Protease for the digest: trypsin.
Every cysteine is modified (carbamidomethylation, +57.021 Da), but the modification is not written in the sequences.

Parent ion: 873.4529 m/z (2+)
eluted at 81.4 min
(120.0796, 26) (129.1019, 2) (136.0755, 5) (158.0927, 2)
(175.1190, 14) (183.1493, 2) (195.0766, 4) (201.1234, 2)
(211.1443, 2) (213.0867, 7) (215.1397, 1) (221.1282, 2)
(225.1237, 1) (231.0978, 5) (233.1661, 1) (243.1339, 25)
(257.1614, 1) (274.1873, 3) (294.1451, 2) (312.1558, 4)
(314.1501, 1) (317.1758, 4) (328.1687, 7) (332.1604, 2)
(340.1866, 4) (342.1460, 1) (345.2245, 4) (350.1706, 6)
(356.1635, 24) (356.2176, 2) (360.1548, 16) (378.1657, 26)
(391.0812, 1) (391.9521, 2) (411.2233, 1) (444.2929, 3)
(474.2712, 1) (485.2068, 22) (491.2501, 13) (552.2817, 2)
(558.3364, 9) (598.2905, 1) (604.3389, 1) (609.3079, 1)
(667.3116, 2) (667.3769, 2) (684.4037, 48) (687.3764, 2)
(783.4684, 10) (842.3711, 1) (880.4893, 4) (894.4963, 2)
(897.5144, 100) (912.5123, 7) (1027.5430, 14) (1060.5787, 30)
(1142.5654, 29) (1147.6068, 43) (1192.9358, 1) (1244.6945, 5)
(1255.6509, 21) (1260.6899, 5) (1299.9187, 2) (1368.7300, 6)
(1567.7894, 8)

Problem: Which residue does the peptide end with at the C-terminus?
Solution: Arginine, R.

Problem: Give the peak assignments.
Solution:
* 175.1190 = y1+
* 274.1873 = y2+
* 345.2245 = y3+
* 474.2712 = y4+
* 684.4037 = y6+
* 783.4684 = y7+
* 912.5123 = y8+
* 1027.5430 = y9+
* 1142.5654 = y10+
* 1255.6509 = y11+
* 1368.7300 = y12+
* 231.0978 = b2+
* 378.1657 = b3+
* 491.2501 = b4+
* 604.3389 = b5+
* 158.0927 = y1-NH3+
* 257.1614 = y2-NH3+
* 667.3769 = y6-NH3+
* 894.4963 = y8-H2O+
* 213.0867 = b2-H2O+
* 360.1548 = b3-H2O+
* 350.1706 = a3+
* 183.1493 = internal-PI-CO
* 211.1443 = internal-PI
* 215.1397 = internal-IE-CO
* 225.1237 = internal-IE-H2O
* 243.1339 = internal-IE
* 340.1866 = internal-PIE
* 411.2233 = internal-PIEA
* 120.0796 = Imm-F

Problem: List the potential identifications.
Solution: (+42.01)-STFLLDDEVPIEAVR (confidence 99%)

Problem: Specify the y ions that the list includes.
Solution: y1, y2, y3, y4, y6, y7, y8, y9, y10, y11 and y12.

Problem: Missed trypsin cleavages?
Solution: Zero.